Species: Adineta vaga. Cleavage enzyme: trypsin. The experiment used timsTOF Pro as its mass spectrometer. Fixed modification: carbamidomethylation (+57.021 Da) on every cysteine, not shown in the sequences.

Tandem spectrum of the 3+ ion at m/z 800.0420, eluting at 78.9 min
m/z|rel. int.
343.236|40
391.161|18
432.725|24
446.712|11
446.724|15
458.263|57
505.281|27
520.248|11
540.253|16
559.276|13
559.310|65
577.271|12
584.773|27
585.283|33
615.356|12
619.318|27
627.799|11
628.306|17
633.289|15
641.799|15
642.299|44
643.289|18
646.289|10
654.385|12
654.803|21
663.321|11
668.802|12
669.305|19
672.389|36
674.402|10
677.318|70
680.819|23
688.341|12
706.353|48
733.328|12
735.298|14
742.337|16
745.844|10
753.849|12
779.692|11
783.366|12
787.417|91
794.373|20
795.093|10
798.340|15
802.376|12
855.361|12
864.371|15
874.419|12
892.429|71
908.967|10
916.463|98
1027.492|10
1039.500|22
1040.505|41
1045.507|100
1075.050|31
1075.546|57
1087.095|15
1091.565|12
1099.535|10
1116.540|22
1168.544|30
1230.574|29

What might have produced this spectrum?
KASAFNSWFENAEEDLTDPVK
Est. probability: 0.99

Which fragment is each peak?
- y_3+, 343.236
- internal-FEN, 391.161
- b_8++, 446.724
- y_4+, 458.263
- b_5+, 505.281
- b_9++, 520.248
- y_5+, 559.310
- b_10++, 584.773
- b_6+, 619.318
- b_11-NH3++, 633.289
- b_11++, 641.799
- y_6-H2O+, 654.385
- b_12-NH3++, 668.802
- b_12-NH3++ M+1, 669.305
- y_6+, 672.389
- b_12++, 677.318
- b_7-H2O+, 688.341
- b_7+, 706.353
- b_13-NH3++, 733.328
- y_13++, 753.849
- y_7+, 787.417
- precursor-NH3+++, 794.373
- b_15-NH3++, 855.361
- b_8-H2O+, 874.419
- b_8+, 892.429
- y_8+, 916.463
- y_9-H2O+, 1027.492
- b_9+, 1039.500
- y_9+, 1045.507
- y_10-NH3+, 1099.535
- y_10+, 1116.540
- b_10+, 1168.544
- y_11+, 1230.574

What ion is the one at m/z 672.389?
m/z 672.389 is assigned as y_6+, that is, the last 6 residues (LTDPVK), charge 1+.

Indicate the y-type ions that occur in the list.
y3, y4, y5, y6, y7, y8, y9, y10, y11 and y13.

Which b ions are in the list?
b5, b6, b7, b8, b9, b10, b11 and b12.